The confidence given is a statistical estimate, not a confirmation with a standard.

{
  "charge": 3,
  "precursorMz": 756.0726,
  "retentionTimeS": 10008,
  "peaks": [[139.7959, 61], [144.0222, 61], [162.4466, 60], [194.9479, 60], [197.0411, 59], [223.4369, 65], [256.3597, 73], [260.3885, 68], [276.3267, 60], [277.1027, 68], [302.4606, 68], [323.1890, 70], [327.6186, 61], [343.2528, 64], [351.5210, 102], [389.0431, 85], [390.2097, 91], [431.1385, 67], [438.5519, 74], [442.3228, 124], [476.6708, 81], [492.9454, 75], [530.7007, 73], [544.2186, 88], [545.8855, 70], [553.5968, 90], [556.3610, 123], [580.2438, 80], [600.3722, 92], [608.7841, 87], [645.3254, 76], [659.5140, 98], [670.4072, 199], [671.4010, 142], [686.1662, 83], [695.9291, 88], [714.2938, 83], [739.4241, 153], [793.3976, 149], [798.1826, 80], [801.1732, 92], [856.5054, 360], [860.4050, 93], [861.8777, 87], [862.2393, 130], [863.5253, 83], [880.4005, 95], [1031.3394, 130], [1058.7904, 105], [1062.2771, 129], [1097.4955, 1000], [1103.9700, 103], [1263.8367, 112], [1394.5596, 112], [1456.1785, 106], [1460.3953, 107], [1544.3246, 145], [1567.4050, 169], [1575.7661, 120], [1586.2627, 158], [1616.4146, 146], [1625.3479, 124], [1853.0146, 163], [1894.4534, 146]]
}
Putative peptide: (+229.16)-LVNNSVITVPAYFNDSQR
Match confidence: highly likely
Monoisotopic mass: 2265.1956 Da; Bond coverage: 7 of 17; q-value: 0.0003; Observed mass: 2265.196 Da
Fragment matches: b1 = 343.25; y3 = 390.21; b2 = 442.32; b3 = 556.36; b4 = 670.41; b5-H2O = 739.42; b6 = 856.51; y9 = 1097.50

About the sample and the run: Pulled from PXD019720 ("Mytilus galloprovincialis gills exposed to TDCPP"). Taxonomy: Mytilus galloprovincialis. Recorded for this sample: run type: fraction series; material: gills; mixed conditions: control, solvent control (acetone) and TDCPP 10 µg/L at 7 and 28 days; extract: high pH reversed-phase peptide fraction; fraction: fraction 6. enzyme=trypsin. Acquisition was done on LTQ Orbitrap Elite.